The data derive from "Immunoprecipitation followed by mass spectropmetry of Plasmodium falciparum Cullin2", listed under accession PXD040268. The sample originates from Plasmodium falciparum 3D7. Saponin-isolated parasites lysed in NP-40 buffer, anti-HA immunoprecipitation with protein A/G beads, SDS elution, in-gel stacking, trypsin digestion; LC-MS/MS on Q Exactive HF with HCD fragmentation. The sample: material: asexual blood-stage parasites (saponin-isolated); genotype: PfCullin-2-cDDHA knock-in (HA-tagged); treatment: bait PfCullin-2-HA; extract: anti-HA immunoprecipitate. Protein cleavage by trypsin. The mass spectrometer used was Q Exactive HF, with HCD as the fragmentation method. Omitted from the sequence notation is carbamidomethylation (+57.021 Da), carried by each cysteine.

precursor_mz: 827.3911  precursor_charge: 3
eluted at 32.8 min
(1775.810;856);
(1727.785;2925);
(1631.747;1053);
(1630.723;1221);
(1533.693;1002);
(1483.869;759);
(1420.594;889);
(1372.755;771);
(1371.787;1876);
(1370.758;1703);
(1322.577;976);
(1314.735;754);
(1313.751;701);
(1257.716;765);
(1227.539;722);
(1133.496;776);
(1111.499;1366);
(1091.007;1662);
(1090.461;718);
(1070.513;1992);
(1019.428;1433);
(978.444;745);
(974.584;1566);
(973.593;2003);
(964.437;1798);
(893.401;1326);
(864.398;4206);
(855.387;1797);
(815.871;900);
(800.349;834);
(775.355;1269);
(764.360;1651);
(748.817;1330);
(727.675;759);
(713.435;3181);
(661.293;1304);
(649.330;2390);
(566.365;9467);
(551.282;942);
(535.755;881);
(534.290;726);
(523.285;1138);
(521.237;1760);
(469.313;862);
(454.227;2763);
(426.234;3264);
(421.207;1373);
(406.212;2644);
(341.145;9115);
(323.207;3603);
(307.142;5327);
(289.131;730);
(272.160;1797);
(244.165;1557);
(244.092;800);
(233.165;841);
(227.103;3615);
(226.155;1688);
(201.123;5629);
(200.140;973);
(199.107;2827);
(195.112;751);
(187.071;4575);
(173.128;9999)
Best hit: DAIPENLPPLTADFAEDKDVCK with a sodium ion in place of a proton (+21.982 Da); the site is not settled (confidence 0.90)
Taxon: Bos taurus | Measured neutral mass: 2479.151 Da
Labelled peaks: b2 at 187.071, a3 at 272.160, y2-H2O at 289.131, y2 at 307.142, PEN internal at 341.145, y3 at 406.212, IPEN internal at 454.227, y4 at 521.237, PENLP internal at 551.282, y5 at 649.330, y19+++ at 727.675, y6 at 764.360, y14++ at 815.871, y15-H2O++ at 855.387, y15++ at 864.398, y7 at 893.401, y8 at 964.437, y19++ at 1091.007, y9 at 1111.499, y12 at 1420.594, y13 at 1533.693, y14 at 1630.723, y15 at 1727.785